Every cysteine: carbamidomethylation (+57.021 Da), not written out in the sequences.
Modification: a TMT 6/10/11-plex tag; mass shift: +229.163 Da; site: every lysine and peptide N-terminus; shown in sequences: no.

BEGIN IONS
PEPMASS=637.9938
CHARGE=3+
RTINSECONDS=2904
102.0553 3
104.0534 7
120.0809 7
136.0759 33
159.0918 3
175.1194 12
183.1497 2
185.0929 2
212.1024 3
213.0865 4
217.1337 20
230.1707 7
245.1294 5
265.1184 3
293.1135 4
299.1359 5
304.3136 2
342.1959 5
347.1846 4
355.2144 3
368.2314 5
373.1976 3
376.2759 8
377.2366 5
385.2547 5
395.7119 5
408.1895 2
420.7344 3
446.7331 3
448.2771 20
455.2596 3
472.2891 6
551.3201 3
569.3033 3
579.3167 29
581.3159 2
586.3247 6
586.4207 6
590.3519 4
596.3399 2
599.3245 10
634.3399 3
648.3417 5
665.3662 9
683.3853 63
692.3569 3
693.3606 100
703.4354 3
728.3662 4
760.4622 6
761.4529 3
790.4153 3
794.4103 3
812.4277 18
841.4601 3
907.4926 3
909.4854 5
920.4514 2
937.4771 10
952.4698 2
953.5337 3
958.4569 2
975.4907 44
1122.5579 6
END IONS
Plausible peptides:
1. FAMNPFYEPNSPIR | 0.99
Mods: only the fixed ones | Formula: C86[13C]4H131N20[15N]O23S | Cleavages seen: 11 of 13 | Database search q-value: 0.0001 | Stretches of unproven order: P9-N10, P12-I13
What each peak is: {"y1": 175.1194, "y3": 385.2547, "y4": 472.2891, "y6": 683.3853, "y6++": 342.1959, "y7": 812.4277, "y8": 975.4907, "y9": 1122.5579, "b1": 377.2366, "b2": 448.2771, "b3": 579.3167, "b4": 693.3606, "b5": 790.4153, "b6": 937.4771, "y3-NH3": 368.2314, "y4-NH3": 455.2596, "y5-NH3": 569.3033, "y7-H2O": 794.4103, "y8-NH3": 958.4569, "b6-NH3": 920.4514, "a3": 551.3201, "a4": 665.3662, "a6": 909.4854, "int SP": 185.0929, "int NP": 212.1024, "int PF-CO": 217.1337, "int PF": 245.1294, "int YE-CO": 265.1184, "int YE": 293.1135, "int PNS": 299.1359, "int PFY": 408.1895, "immonium E": 102.0553, "immonium M": 104.0534, "immonium F": 120.0809, "immonium Y": 136.0759, "whole tag": 230.1707}

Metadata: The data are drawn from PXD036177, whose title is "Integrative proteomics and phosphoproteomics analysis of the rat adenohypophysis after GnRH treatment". The biological material was derived from Rattus norvegicus. Experimental condition: material: adenohypophysis; multiplexed conditions: negative control and GnRH (gonadorelin) treated. The proteins had been digested by trypsin. Fragment spectra were generated by HCD and measured on Q Exactive HF.